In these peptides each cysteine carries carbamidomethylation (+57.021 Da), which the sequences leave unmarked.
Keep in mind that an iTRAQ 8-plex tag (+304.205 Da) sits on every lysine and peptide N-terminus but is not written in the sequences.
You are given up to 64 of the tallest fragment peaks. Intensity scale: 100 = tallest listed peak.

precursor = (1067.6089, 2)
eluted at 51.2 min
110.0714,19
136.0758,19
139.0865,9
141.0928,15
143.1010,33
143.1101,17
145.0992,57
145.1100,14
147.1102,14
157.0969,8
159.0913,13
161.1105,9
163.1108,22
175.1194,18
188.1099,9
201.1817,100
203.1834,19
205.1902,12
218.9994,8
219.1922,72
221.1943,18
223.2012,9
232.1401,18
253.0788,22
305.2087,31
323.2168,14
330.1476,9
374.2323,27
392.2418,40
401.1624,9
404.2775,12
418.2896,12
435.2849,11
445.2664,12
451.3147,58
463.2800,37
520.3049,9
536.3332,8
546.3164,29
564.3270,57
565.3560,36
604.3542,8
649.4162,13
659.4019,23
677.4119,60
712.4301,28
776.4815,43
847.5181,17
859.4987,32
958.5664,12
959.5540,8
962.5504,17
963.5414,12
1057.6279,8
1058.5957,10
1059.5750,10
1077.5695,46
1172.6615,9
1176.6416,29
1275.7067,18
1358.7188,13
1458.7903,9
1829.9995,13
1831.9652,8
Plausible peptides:
  SATIVADDVVFFNK - high
Elemental formula: C84[13C]14H156N22[15N]2O28 | Calculated monoisotopic mass: 2133.1931 Da | Error: +4.7 ppm | Share of listed intensity explained: 49% | Cleavages seen: 13 of 13 | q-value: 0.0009 | Source protein: Putative single-stranded DNA-binding protein, mitochondrial (C7M84_012726, A0A3R7LZV7) | Protein positions: 139-152 | Taxon: Penaeus vannamei | Neutral mass: 2133.203 Da
Marked peaks:
| m/z | ion |
|---|---|
| 451.3147 | y1 |
| 565.3560 | y2 |
| 712.4301 | y3 |
| 859.4987 | y4 |
| 958.5664 | y5 |
| 1057.6279 | y6 |
| 1172.6615 | y7 |
| 1358.7188 | y9 |
| 392.2418 | b1 |
| 463.2800 | b2 |
| 564.3270 | b3 |
| 677.4119 | b4 |
| 776.4815 | b5 |
| 847.5181 | b6 |
| 962.5504 | b7 |
| 1077.5695 | b8 |
| 1176.6416 | b9 |
| 1275.7067 | b10 |
| 445.2664 | b2-H2O |
| 546.3164 | b3-H2O |
| 659.4019 | b4-H2O |
| 1059.5750 | b8-H2O |
| 435.2849 | a2 |
| 536.3332 | a3 |
| 649.4162 | a4 |
| 1058.5957 | prec-H2O 2+ |
| 401.1624 | internal VADD |

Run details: The sample was taken from Penaeus vannamei. Experimental condition: material: hepatopancreas; treatment: white spot syndrome virus infection; time: 12 h post infection. Peptides were generated by digestion with trypsin. The instrument was Q Exactive HF.